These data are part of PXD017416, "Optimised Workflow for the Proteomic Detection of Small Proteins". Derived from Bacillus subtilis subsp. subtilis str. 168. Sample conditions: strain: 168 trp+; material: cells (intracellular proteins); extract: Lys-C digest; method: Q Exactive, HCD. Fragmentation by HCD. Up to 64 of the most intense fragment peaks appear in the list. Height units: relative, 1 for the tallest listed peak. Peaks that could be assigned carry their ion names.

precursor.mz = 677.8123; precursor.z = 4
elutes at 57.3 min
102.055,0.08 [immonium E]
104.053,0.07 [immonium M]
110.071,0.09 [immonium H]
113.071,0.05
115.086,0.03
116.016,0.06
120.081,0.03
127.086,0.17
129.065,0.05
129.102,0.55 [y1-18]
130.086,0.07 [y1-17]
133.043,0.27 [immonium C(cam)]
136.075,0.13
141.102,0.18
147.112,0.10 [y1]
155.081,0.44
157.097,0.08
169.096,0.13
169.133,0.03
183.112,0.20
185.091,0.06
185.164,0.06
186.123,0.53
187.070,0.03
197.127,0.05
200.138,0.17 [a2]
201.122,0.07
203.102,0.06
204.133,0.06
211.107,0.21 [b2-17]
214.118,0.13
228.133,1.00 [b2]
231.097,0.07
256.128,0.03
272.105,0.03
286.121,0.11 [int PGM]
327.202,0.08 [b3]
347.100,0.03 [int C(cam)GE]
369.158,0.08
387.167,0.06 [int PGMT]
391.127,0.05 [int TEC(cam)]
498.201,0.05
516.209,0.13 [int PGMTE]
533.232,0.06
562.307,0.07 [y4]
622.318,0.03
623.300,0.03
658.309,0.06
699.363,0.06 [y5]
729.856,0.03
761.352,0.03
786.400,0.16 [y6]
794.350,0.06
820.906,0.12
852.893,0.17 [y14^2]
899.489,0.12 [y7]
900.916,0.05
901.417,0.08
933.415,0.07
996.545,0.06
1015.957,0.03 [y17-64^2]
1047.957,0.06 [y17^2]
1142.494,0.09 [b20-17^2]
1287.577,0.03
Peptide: LNVPGMTEC(cam)PSC(cam)GEM(ox)KLSHRVC(cam)K with an M+2 precursor
Estimated probability: 90%
PTMs: carbamidomethylation on C9, carbamidomethylation on C12, oxidation on M15 and carbamidomethylation on C22 | Formula: C109H184N34O36S5 | Monoisotopic mass: 2705.2216 Da | Backbone bonds with an ion: 9 of 22 | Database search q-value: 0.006 | Protein's organism: Bacillus subtilis | Observed mass: 2707.220 Da (M+2 peak)